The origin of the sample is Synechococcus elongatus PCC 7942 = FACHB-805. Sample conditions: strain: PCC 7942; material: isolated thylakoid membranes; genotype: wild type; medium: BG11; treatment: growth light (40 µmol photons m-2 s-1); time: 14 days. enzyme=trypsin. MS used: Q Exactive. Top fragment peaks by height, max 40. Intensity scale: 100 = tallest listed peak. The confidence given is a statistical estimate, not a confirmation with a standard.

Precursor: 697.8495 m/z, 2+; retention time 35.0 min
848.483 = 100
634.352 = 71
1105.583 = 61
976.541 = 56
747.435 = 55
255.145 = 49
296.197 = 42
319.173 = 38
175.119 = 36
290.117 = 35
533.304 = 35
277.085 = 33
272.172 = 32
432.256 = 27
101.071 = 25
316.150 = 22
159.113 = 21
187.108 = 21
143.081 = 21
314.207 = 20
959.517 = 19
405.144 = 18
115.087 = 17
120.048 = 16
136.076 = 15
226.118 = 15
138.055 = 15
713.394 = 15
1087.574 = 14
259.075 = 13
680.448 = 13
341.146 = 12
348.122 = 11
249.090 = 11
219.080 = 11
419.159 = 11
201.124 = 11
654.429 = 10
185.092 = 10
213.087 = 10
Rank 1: AAM[+15.9949]EQTLTTLGSR
Reliability: 99%
Mods: oxidation on M3
Chemical formula: C56H99N17O22S
Theoretical neutral mass: 1393.6871 Da
Backbone bonds with an ion: 10 of 12
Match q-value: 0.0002
Organism: Synechococcus elongatus
Precursor neutral mass: 1393.684 Da
Fragment assignments:
- y8, 848.483
- y6, 634.352
- y10, 1105.583
- y9, 976.541
- y7, 747.435
- y3, 319.173
- y1, 175.119
- b3, 290.117
- y5, 533.304
- int M[+15.9949]E, 277.085
- y4, 432.256
- Q immonium, 101.071
- b2, 143.081
- y9-NH3, 959.517
- int M[+15.9949]EQ, 405.144
- a2, 115.087
- b3-CH4SO, 226.118
- y10-H2O, 1087.574
- int M[+15.9949]E-H2O, 259.075
- int AM[+15.9949]E, 348.122
- int M[+15.9949]E-CO, 249.090
- int AM[+15.9949], 219.080
- b4, 419.159